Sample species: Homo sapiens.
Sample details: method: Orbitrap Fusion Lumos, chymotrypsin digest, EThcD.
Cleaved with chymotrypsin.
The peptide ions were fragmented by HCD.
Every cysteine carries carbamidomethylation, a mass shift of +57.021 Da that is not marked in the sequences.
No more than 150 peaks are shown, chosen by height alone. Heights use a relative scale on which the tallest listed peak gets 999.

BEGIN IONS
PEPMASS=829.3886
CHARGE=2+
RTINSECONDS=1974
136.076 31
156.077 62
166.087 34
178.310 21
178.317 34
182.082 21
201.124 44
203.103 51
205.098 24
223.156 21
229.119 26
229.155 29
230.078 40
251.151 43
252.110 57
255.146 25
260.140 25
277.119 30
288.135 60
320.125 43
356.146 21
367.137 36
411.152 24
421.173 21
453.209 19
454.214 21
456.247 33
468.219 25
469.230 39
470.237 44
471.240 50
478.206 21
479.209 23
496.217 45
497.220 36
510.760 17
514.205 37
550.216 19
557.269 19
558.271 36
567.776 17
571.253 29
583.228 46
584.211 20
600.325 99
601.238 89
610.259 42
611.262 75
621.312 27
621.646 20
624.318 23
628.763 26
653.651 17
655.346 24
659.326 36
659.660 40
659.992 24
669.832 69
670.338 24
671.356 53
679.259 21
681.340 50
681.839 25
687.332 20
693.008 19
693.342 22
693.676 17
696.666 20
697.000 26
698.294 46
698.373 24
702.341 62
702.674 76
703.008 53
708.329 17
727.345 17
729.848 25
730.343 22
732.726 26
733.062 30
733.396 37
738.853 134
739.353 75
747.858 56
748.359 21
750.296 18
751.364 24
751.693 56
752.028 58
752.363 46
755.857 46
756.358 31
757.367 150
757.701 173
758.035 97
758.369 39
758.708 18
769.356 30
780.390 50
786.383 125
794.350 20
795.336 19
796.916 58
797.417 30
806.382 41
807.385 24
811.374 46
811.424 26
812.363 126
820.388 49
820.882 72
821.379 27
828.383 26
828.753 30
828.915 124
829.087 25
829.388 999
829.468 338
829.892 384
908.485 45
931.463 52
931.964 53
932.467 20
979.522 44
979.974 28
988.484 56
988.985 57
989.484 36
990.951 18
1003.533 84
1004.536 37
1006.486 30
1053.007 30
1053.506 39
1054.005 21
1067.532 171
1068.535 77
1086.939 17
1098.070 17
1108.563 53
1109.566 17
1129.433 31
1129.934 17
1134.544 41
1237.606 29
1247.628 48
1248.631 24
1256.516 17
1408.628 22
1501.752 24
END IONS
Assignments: [(182.082, "y1 +Y"), (411.152, "y3 +ND"), (780.390, "y6 +KQI"), (908.485, "y7 +K"), (979.522, "y8 +A"), (1108.563, "y9 +E"), (1237.606, "y10 +E"), (669.832, "y11^2 +T"), (727.345, "y12^2 +D"), (755.857, "y13^2 +G"), (205.098, "b2 +FG"), (320.125, "b3 +D"), (421.173, "b4 +T"), (550.216, "b5 +E"), (679.259, "b6 +E"), (750.296, "b7 +A"), (1006.486, "b9 +KK"), (1134.544, "b10 +Q"), (567.776, "b10^2"), (1247.628, "b11 +I"), (624.318, "b11^2"), (681.340, "b12^2 +N"), (738.853, "b13^2 +D"), (988.484, "b9-H2O"), (729.848, "b13-H2O^2"), (820.388, "precursor-H2O^2"), (820.882, "precursor-NH3^2"), (829.388, "precursor^2"), (136.076, "Imm-Y"), (670.338, "y11^2+i"), (681.839, "b12^2+i"), (730.343, "b13-H2O^2+i"), (739.353, "b13^2+i"), (756.358, "y13^2+i"), (821.379, "precursor-NH3^2+i"), (829.892, "precursor^2+i"), (989.484, "b9-H2O+i"), (1109.566, "y9+i"), (1248.631, "b11+i")]
Sequence: FGDTEEAKKQINDY, probability 99%
Modified residues: none
Formula: C72H108N18O27
Theoretical neutral mass: 1656.7631 Da
Precursor mass error: -0.3 ppm
Cleavages seen: 13 of 13
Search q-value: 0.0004
Neutral mass: 1656.763 Da
Order taken from the database: none